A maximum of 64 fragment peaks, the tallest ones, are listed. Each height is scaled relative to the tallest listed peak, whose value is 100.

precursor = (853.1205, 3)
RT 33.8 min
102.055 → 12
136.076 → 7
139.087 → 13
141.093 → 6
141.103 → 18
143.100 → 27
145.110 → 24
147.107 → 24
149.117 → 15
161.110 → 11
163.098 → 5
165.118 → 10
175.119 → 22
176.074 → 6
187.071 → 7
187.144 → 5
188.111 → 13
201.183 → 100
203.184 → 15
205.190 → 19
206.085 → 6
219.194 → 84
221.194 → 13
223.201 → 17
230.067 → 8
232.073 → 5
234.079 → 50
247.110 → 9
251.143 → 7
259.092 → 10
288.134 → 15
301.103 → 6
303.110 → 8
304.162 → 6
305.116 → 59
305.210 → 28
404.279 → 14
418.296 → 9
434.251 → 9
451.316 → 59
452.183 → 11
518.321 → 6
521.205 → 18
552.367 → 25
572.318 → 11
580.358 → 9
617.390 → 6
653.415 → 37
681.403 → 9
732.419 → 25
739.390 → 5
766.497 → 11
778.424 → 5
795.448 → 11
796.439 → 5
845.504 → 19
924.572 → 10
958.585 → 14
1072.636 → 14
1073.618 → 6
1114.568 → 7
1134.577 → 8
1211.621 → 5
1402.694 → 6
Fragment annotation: y1 (451.316) | y2 (580.358) | y3 (681.403) | y4 (795.448) | b1 (404.279) | b2 (518.321) | b3 (617.390) | b4 (732.419) | b5 (845.504) | b6 (958.585) | b7 (1072.636) | y4-NH3 (778.424) | imm(E) (102.055) | cleaved tag (305.210)
Interpretation: [+304.2054]-VNVDIINFGEEEVNTEK[+304.2054] [0.99]
Mods: an iTRAQ 8-plex tag on the N-terminus and an iTRAQ 8-plex tag on K17
Formula: C98[13C]14H181N27[15N]2O38
Monoisotopic mass: 2556.3533 Da
Precursor error: -5.3 ppm
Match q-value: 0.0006
Measured neutral mass: 2556.340 Da
Stretches of unproven order: F8-V13

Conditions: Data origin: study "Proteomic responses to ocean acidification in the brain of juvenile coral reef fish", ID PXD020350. Sample source (organism): Acanthochromis polyacanthus. Recorded for this sample: material: whole brain; time: juvenile, 5 weeks old; extract: protein, tryptic peptides, SCX fractionated; mixed channels: control and elevated CO2 (short-term, long-term, inter-generational) for sensitive and tolerant parental phenotypes. The protease here was trypsin. Spectrometer: Q Exactive HF.